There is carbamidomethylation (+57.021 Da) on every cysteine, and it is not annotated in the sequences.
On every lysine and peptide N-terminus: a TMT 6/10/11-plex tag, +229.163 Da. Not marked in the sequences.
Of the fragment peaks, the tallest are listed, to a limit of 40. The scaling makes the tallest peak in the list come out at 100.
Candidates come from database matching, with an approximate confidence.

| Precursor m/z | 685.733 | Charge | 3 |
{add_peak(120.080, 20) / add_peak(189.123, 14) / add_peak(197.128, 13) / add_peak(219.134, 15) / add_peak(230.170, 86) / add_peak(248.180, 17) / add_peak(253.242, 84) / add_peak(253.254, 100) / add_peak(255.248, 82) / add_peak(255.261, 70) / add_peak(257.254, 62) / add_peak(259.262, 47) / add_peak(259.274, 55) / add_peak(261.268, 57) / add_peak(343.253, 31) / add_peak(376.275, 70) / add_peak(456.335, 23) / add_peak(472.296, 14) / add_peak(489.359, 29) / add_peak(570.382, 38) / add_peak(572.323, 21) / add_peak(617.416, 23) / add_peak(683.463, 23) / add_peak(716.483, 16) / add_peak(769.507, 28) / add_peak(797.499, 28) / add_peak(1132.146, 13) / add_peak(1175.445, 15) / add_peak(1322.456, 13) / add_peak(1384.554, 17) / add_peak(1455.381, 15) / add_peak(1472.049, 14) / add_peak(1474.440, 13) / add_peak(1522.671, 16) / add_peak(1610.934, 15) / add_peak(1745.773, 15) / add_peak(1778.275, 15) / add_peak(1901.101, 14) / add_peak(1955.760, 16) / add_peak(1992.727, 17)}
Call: LINLNPDNSEVQIK 0.99
Modifications: only the fixed ones
Chemical formula: C85[13C]8H157N21[15N]2O28
Calculated monoisotopic mass: 2054.1777 Da
Intensity explained: 31%
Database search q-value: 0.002
Source protein: DDRGK domain-containing protein 1 (MGAL_10B011146, A0A8B6H208)
Order not shown by the fragments: P6-E10
Fragment annotation:
{add_peak(120.080, 20) ? / add_peak(189.123, 14) ? / add_peak(197.128, 13) ? / add_peak(219.134, 15) ? / add_peak(230.170, 86) whole tag / add_peak(248.180, 17) ? / add_peak(253.242, 84) ? / add_peak(253.254, 100) ? / add_peak(255.248, 82) ? / add_peak(255.261, 70) ? / add_peak(257.254, 62) ? / add_peak(259.262, 47) ? / add_peak(259.274, 55) ? / add_peak(261.268, 57) ? / add_peak(343.253, 31) b1 / add_peak(376.275, 70) y1 / add_peak(456.335, 23) b2 / add_peak(472.296, 14) ? / add_peak(489.359, 29) y2 / add_peak(570.382, 38) b3 / add_peak(572.323, 21) ? / add_peak(617.416, 23) y3 / add_peak(683.463, 23) b4 / add_peak(716.483, 16) y4 / add_peak(769.507, 28) a5 / add_peak(797.499, 28) b5 / add_peak(1132.146, 13) ? / add_peak(1175.445, 15) ? / add_peak(1322.456, 13) ? / add_peak(1384.554, 17) ? / add_peak(1455.381, 15) ? / add_peak(1472.049, 14) ? / add_peak(1474.440, 13) ? / add_peak(1522.671, 16) ? / add_peak(1610.934, 15) ? / add_peak(1745.773, 15) ? / add_peak(1778.275, 15) ? / add_peak(1901.101, 14) ? / add_peak(1955.760, 16) ? / add_peak(1992.727, 17) ?}

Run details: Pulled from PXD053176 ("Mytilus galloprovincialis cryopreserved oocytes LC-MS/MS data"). Species of origin: Mytilus galloprovincialis. Sample conditions: material: oocytes; multiplexed conditions: seawater control, DMSO 1.5 M, ethylene glycol 1.5 M, each cryoprotectant with flash freezing or monitored slow freezing; fraction: 5. The protease here was trypsin. Mass spectrometer used: LTQ Orbitrap Elite.